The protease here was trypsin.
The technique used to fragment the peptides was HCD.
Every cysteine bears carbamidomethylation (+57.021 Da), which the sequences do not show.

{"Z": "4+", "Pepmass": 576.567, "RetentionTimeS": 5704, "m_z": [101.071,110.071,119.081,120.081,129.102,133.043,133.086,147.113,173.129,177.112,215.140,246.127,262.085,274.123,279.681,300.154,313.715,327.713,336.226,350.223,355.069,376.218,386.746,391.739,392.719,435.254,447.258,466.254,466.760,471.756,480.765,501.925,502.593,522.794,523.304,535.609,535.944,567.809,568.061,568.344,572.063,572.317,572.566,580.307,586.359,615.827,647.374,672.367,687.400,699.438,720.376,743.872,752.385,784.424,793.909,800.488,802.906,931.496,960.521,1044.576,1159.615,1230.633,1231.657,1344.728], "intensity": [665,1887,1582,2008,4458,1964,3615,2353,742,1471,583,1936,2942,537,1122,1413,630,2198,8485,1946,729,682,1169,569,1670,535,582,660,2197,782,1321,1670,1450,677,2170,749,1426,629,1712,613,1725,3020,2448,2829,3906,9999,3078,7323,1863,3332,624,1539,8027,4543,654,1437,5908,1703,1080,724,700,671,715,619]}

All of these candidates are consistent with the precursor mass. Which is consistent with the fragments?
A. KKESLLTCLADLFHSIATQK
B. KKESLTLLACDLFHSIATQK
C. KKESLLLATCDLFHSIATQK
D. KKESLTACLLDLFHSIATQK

A.

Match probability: 0.99
Explained peaks: y11 2+ at 615.83, y13 2+ at 752.39, y12 2+ at 672.37, y14 2+ at 802.91, y7 at 784.42, b2 2+ at 129.10, b5 at 586.36, b6 at 699.44, y6 at 647.37, precursor-NH3 4+ at 572.32, internal-TC at 262.09, y10 2+ at 580.31, precursor-NH3 4+ 13C at 572.57, y1 at 147.11, F immonium at 120.08, C(cam) immonium at 133.04, b6 2+ at 350.22, internal-CL-CO at 246.13, H immonium at 110.07, precursor-H2O 4+ at 572.06, y8 at 931.50, y7 2+ at 392.72, y13 3+ at 501.93, y13-NH3 2+ at 743.87, b7 at 800.49, y14 3+ 13C at 535.94, internal-LAD at 300.15, b8 2+ at 480.77, b8 at 960.52, b8-H2O 2+ at 471.76, y14 3+ at 535.61, y9 at 1044.58, y10 at 1159.62, y3 at 376.22, y9 2+ at 522.79, y11 at 1230.63, Q immonium at 101.07, y8 2+ at 466.25, y14-H2O 2+ at 793.91, b5-H2O at 568.34, internal-LT at 215.14, y4 at 447.26, b7-H2O 2+ at 391.74, internal-CL at 274.12